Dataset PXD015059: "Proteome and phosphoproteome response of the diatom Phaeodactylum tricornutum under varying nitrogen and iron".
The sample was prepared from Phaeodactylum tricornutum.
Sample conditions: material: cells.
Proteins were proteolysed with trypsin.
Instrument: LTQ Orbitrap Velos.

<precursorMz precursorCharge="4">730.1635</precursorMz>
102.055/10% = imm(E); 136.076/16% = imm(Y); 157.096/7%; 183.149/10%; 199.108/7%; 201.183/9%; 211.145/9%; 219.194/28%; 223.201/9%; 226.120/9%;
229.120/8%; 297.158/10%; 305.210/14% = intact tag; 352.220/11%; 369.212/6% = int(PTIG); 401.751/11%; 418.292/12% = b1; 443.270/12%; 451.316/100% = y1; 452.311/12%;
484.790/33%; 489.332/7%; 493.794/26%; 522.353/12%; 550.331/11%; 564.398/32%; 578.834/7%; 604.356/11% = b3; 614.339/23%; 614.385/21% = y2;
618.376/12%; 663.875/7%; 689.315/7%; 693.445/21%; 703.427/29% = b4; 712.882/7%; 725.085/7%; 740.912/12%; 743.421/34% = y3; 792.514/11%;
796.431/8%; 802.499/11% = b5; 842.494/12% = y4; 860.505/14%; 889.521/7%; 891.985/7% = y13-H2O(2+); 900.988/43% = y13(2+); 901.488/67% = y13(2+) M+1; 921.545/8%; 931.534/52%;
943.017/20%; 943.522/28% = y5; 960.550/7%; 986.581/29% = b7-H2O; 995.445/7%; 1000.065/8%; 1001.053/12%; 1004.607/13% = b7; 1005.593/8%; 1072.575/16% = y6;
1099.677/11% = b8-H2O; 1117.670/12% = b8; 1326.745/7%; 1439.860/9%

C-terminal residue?
Lysine [K].

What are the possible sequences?
[iTRAQ8plex]-LGEVVTTIPTIGFNVETVEYK[iTRAQ8plex] (prob. 99%)